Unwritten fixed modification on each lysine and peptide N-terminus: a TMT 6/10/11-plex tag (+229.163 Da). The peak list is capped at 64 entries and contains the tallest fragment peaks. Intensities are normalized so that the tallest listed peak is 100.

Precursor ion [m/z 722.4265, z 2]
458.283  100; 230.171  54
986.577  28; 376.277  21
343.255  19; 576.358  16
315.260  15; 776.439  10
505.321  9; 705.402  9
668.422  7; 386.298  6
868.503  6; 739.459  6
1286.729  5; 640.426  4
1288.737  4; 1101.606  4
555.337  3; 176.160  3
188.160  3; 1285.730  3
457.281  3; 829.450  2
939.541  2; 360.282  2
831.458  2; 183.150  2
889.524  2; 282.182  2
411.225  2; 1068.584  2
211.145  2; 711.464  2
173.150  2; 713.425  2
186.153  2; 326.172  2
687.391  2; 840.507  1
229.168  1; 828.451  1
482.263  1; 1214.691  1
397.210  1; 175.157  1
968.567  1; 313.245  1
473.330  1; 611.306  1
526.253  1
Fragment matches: [(376.277, "y_1 +K"), (505.321, "y_2 +E"), (576.358, "y_3 +A"), (705.402, "y_4 +E"), (776.439, "y_5 +A"), (889.524, "y_6 +L"), (986.577, "y_7 +P"), (1101.606, "y_8 +D"), (343.255, "b_1 +L"), (458.283, "b_2 +D"), (555.337, "b_3 +P"), (668.422, "b_4 +L"), (739.459, "b_5 +A"), (868.503, "b_6 +E"), (939.541, "b_7 +A"), (1068.584, "b_8 +E"), (687.391, "y_4-H2O"), (968.567, "y_7-H2O"), (315.260, "a_1"), (640.426, "a_4"), (711.464, "a_5"), (840.507, "a_6"), (713.425, "precursor-H2O++"), (183.150, "PL-CO internal"), (211.145, "PL internal"), (282.182, "PLA internal"), (326.172, "DPL internal"), (397.210, "DPLA internal"), (411.225, "PLAE internal"), (482.263, "PLAEA internal"), (611.306, "PLAEAE internal"), (230.171, "intact tag")]
Rank 1: LDPLAEAEK
How sure: 0.99
Elemental formula: C59[13C]8H112N12[15N]2O20
Monoisotopic mass: 1442.8386 Da
Error: -0.1 ppm
Matched intensity: 88%
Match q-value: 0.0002
Protein: GH22266p (Dmel\CG13907, Q9W0L6)
Species: Drosophila melanogaster
Neutral mass: 1442.838 Da
Residues whose order the peaks leave open: none

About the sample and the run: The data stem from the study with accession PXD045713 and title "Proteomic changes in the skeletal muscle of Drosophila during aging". This sample is of Drosophila melanogaster origin. The sample: run type: fraction series; strain: w1118; material: thorax (skeletal muscle), male; mixed conditions: age 1 week and 8 weeks; fraction: 11. Digestion: trypsin. Instrument and fragmentation method: Orbitrap Fusion, HCD.